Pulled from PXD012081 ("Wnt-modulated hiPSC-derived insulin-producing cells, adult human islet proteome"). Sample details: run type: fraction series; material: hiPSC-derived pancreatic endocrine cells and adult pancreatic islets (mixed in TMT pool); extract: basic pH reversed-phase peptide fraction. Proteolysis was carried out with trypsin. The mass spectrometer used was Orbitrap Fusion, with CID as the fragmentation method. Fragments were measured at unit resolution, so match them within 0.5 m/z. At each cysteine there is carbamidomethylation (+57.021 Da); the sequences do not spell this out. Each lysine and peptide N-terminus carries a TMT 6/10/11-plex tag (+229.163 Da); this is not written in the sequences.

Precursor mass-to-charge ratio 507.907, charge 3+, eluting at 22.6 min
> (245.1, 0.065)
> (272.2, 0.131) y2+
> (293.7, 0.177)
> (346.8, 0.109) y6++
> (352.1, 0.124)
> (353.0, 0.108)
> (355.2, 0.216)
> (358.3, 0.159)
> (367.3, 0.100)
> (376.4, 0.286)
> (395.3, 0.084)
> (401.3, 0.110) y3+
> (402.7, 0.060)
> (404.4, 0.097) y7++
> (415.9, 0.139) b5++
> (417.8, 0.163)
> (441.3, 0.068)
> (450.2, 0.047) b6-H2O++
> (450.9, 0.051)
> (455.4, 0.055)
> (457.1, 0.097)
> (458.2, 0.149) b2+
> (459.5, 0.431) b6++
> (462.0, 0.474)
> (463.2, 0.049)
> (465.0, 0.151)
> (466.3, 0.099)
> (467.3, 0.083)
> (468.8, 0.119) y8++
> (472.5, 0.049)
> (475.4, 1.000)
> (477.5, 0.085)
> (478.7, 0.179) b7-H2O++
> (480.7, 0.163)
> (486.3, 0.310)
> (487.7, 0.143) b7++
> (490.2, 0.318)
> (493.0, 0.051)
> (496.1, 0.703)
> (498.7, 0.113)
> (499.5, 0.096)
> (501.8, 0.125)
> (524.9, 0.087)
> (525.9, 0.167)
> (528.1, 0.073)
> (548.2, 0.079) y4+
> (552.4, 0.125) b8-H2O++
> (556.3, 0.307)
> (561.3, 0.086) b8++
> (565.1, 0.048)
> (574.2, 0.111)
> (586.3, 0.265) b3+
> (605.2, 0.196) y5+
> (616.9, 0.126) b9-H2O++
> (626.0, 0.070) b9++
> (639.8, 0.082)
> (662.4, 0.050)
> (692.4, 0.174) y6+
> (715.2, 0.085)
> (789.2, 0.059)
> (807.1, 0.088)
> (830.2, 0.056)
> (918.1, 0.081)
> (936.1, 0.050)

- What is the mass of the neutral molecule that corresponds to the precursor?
  (m/z − 1.00728) × 3 = 1520.699 Da.

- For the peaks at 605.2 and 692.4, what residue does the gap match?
  That is a gap of 87.2, so it matches serine (S) (residue mass 87.0).

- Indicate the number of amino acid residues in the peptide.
  The peptide is 11 residues long.

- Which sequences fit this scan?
  DIQEDSGM(ox)EPR
Probability correct: 0.99

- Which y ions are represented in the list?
  y2, y3, y4, y5, y6, y7 and y8.